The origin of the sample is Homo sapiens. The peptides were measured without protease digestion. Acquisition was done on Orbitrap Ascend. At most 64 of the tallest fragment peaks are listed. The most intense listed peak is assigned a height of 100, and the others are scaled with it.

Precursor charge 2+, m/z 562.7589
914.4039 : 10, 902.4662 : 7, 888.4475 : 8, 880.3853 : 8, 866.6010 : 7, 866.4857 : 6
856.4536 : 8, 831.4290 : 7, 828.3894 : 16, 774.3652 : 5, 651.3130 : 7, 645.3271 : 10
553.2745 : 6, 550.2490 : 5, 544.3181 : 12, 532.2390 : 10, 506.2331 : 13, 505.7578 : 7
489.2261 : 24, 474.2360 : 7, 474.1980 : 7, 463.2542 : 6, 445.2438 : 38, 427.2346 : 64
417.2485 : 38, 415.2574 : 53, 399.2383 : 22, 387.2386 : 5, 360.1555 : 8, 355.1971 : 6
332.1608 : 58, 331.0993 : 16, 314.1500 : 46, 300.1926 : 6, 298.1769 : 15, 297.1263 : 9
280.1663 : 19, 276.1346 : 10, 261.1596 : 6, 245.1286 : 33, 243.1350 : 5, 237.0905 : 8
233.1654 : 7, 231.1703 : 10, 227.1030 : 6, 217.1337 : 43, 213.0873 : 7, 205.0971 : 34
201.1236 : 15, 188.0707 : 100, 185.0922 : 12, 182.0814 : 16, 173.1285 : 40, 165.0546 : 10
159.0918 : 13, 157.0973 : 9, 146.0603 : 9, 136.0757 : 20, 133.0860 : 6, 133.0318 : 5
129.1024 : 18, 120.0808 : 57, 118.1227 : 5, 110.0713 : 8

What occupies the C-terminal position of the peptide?
Methionine, i.e. M.

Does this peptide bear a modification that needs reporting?
No modification to report.

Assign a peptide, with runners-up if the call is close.
FPDNPEKFM [0.98]

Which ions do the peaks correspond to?
  332.16 a3
  120.08 imm(F)
  217.13 a2
  245.13 b2
  489.23 y8 2+
  828.39 b7
  297.13 y2
  880.39 y7
  360.16 b3
  474.20 b4
  651.31 y5
  355.20 internal PEK

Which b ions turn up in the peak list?
b2, b3, b4 and b7.

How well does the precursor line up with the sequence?
Against the calculated m/z of 562.7577, the error is +2.1 ppm.

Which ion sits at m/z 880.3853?
m/z 880.3853: y7, the last 7 residues (DNPEKFM), charge 1+.